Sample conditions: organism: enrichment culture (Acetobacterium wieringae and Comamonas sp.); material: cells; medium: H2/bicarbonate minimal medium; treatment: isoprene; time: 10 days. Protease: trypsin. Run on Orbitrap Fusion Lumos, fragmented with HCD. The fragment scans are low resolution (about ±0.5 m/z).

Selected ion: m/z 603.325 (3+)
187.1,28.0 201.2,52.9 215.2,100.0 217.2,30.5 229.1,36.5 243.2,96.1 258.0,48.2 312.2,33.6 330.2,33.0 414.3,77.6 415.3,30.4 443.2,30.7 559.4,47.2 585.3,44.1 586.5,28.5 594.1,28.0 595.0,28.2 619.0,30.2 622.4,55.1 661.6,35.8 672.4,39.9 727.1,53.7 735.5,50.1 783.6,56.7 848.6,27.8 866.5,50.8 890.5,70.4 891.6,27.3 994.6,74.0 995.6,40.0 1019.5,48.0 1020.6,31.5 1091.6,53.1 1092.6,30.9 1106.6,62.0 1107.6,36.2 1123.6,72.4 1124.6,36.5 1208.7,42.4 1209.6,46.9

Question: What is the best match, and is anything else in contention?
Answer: IELSEIEGAMLAHPGIK
How sure: firm, 99%

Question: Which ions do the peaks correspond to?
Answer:
414.3: y4
622.4: y6 +AH
735.5: y7 +L
866.5: y8 +M
994.6: y10 +GA
1123.6: y11 +E
619.0: y12 2+ +I
727.1: y14 2+ +SE
783.6: y15 2+ +L
243.2: b2 +IE
443.2: b4 +LS
594.1: b11 2+
215.2: a2
415.3: y4 M+1
995.6: y10 M+1
1124.6: y11 M+1

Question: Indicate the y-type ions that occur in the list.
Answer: y4, y6, y7, y8, y10, y11, y12, y14 and y15.

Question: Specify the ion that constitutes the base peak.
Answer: m/z 215.2 corresponds to a2, i.e. the first 2 residues (IE), charge 1+, minus CO.

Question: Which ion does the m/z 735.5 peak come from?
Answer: That peak, m/z 735.5, is y7: the last 7 residues (LAHPGIK), charge 1+.

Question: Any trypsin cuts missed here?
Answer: Count: 0.